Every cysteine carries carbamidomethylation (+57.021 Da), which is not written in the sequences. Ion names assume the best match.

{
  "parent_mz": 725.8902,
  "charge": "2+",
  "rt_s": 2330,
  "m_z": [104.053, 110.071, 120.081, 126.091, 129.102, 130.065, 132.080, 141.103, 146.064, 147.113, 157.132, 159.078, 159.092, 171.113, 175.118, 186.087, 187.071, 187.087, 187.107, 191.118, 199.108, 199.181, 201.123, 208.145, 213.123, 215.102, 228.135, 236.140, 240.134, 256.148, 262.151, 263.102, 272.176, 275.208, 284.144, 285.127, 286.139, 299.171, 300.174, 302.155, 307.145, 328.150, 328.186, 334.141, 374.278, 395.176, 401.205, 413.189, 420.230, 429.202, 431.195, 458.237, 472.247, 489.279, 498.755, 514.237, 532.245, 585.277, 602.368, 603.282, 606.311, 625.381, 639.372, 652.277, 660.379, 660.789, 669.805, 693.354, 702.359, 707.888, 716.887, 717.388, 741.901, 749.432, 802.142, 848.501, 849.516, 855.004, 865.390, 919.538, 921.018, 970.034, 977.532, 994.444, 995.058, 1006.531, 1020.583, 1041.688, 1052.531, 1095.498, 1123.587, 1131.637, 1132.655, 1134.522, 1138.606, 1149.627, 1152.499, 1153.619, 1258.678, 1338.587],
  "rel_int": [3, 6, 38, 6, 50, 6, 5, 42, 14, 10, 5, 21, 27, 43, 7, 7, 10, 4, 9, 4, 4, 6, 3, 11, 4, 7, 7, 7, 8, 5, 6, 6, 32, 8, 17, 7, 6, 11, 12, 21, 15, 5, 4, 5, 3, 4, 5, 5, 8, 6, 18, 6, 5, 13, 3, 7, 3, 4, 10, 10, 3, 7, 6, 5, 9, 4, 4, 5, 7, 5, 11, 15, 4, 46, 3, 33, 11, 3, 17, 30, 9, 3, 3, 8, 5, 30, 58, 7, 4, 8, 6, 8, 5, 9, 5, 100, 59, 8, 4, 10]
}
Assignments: 175.118: y1, 262.151: y2, 489.279: y4, 602.368: y5, 749.432: y6, 848.501: y7, 919.538: y8, 1020.583: y9, 1149.627: y10, 639.372: y11²⁺, 302.155: b2, 431.195: b3, 532.245: b4, 603.282: b5, 702.359: b6, 472.247: y4-NH3, 284.144: b2-H2O, 285.127: b2-NH3, 413.189: b3-H2O, 514.237: b4-H2O, 585.277: b5-H2O, 146.064: a1, 716.887: precursor-H2O²⁺, 717.388: precursor-NH3²⁺, 171.113: int. AV, 201.123: int. IS, 228.135: int. IN, 401.205: int. ETAV, 104.053: immonium M, 120.081: immonium F
Candidates, best first:
1. [Acetyl]-MKETAVFINISR (confident)
Modified residues: acetylation on the N-terminus
Formula: C64H107N17O19S
Calculated mass: 1449.7650 Da
Share of listed intensity explained: 45%
Backbone bonds with an ion: 10 of 11
Protein: Glyoxylate reductase/hydroxypyruvate reductase (GRHPR, Q9UBQ7)
Species: Homo sapiens
Precursor neutral mass: 1449.766 Da

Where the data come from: The sample analysed here came from Homo sapiens. The protease used was trypsin. Fragmentation mode: HCD.